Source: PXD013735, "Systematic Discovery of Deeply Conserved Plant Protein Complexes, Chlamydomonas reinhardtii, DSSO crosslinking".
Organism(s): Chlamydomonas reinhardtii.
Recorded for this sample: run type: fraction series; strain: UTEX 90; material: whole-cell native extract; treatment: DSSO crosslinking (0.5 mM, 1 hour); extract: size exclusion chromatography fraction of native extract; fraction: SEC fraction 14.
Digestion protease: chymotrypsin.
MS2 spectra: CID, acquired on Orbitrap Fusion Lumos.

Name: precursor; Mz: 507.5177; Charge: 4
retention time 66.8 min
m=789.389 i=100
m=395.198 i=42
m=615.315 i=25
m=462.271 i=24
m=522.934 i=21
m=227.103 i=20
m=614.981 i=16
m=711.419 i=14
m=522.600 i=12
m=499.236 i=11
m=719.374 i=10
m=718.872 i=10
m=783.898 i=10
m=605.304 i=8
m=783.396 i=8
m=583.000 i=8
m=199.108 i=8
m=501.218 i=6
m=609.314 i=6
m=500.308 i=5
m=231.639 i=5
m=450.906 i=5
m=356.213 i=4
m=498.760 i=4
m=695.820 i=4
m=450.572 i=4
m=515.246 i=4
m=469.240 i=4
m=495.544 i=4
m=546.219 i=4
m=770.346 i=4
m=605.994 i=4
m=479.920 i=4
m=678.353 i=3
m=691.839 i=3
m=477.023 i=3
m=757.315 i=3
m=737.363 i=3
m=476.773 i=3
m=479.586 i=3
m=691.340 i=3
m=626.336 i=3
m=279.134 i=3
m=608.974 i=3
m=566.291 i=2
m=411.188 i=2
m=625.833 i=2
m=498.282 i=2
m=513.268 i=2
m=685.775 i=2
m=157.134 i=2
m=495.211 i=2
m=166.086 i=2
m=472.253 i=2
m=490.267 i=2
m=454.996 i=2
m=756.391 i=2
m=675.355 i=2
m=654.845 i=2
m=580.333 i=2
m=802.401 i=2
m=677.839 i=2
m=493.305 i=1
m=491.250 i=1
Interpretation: AIAGLHDPRVGYWEPAKF 90%
Modifications: none | Precursor mass error: -0.4 ppm | Explained intensity: 35% | Backbone bonds with an ion: 6 of 17 | Observed mass: 2026.042 Da
Peak labels:
m=789.389 i=100 ?
m=395.198 i=42 ?
m=615.315 i=25 y16+++ isotope
m=462.271 i=24 y4+
m=522.934 i=21 b14+++ isotope
m=227.103 i=20 ?
m=614.981 i=16 y16+++
m=711.419 i=14 ?
m=522.600 i=12 b14+++
m=499.236 i=11 ?
m=719.374 i=10 b13++ isotope
m=718.872 i=10 b13++
m=783.898 i=10 b14++ isotope
m=605.304 i=8 ?
m=783.396 i=8 b14++
m=583.000 i=8 ?
m=199.108 i=8 ?
m=501.218 i=6 ?
m=609.314 i=6 ?
m=500.308 i=5 ?
m=231.639 i=5 y4++
m=450.906 i=5 y11+++ isotope
m=356.213 i=4 ?
m=498.760 i=4 ?
m=695.820 i=4 ?
m=450.572 i=4 y11+++
m=515.246 i=4 ?
m=469.240 i=4 ?
m=495.544 i=4 ?
m=546.219 i=4 ?
m=770.346 i=4 ?
m=605.994 i=4 ?
m=479.920 i=4 b13+++ isotope
m=678.353 i=3 b7+
m=691.839 i=3 ?
m=477.023 i=3 ?
m=757.315 i=3 ?
m=737.363 i=3 ?
m=476.773 i=3 ?
m=479.586 i=3 b13+++
m=691.340 i=3 ?
m=626.336 i=3 b12++ isotope
m=279.134 i=3 ?
m=608.974 i=3 ?
m=566.291 i=2 ?
m=411.188 i=2 ?
m=625.833 i=2 b12++
m=498.282 i=2 ?
m=513.268 i=2 ?
m=685.775 i=2 ?
m=157.134 i=2 a2+
m=495.211 i=2 ?
m=166.086 i=2 y1+
m=472.253 i=2 ?
m=490.267 i=2 ?
m=454.996 i=2 ?
m=756.391 i=2 ?
m=675.355 i=2 y11++
m=654.845 i=2 ?
m=580.333 i=2 ?
m=802.401 i=2 ?
m=677.839 i=2 ?
m=493.305 i=1 ?
m=491.250 i=1 ?